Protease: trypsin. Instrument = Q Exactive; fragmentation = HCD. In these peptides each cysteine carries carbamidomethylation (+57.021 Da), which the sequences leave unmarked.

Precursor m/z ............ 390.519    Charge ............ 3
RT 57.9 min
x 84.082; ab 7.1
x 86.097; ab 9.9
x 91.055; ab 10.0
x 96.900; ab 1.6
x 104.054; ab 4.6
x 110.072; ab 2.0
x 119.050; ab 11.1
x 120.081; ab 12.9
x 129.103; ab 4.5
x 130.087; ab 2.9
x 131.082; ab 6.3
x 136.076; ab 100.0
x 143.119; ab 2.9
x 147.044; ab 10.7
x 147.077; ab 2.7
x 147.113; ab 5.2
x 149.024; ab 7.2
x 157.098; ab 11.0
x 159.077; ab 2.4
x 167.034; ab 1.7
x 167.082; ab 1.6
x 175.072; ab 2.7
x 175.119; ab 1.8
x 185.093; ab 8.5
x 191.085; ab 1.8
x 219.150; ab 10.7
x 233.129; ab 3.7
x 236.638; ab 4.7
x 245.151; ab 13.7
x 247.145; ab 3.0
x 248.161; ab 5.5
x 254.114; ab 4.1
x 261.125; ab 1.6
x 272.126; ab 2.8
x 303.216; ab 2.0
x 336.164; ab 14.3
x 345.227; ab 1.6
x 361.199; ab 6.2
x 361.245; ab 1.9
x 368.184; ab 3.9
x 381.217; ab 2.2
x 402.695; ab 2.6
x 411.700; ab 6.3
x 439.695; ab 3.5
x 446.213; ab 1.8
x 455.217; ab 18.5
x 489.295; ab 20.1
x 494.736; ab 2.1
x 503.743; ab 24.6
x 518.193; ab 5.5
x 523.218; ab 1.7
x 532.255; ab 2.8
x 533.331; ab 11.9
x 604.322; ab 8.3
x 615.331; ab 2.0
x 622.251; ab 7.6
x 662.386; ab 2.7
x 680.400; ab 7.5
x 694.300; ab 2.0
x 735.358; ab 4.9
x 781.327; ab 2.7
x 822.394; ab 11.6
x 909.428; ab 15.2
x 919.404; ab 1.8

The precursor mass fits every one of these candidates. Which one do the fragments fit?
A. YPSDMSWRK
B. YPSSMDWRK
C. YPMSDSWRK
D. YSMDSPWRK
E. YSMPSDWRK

YPSSMDWRK, labeled B.

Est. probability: 0.99
Identified fragments:
- imm. K-NH3, 84.082
- imm. M, 104.054
- y1-H2O, 129.103
- y1-NH3, 130.087
- imm. Y, 136.076
- internal-SS-CO, 147.077
- y1, 147.113
- internal-PS-CO, 157.098
- internal-PS-H2O, 167.082
- internal-SS, 175.072
- internal-PS, 185.093
- a2, 233.129
- y3-NH3++, 236.638
- y3++, 245.151
- internal-PSS-H2O, 254.114
- b2, 261.125
- internal-PSS, 272.126
- y2, 303.216
- y8+++, 336.164
- y5++, 368.184
- y6-H2O++, 402.695
- y6++, 411.700
- y7-H2O++, 446.213
- y7++, 455.217
- y3, 489.295
- y8-H2O++, 494.736
- y8++, 503.743
- internal-PSSMD, 518.193
- y4, 604.322
- y5, 735.358
- y6, 822.394
- y7, 909.428